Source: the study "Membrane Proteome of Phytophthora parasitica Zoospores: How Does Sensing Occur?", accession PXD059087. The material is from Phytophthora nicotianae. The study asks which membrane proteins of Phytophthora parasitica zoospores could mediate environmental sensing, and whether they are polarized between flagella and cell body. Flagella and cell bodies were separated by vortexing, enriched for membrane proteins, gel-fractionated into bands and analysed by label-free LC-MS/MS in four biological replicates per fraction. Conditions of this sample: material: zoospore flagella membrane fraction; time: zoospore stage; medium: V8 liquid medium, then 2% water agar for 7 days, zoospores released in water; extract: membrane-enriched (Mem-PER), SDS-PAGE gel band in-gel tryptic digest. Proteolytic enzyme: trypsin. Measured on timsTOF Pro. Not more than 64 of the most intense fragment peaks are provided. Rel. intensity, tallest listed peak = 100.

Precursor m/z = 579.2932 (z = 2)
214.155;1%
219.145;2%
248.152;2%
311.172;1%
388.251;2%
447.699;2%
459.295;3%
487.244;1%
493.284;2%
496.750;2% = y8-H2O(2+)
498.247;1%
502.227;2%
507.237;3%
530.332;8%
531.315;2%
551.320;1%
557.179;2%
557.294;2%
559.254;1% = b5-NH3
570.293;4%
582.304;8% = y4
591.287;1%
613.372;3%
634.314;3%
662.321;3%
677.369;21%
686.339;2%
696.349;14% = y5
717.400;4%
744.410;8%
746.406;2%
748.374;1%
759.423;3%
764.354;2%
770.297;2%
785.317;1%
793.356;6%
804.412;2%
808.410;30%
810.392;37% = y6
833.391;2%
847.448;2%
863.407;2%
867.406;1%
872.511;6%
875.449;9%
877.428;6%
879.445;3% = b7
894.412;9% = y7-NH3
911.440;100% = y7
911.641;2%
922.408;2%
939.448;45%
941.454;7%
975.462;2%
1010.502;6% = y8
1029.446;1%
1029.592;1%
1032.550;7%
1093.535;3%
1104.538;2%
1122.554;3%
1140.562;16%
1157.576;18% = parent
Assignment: FVTNNFRPY
How sure: near certain
Close rivals: n/a
Mods: none; Monoisotopic mass: 1156.5665 Da; Cleavages seen: 6 of 8; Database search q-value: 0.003; Measured neutral mass: 1156.572 Da; Cleavage: one end was not made by the enzyme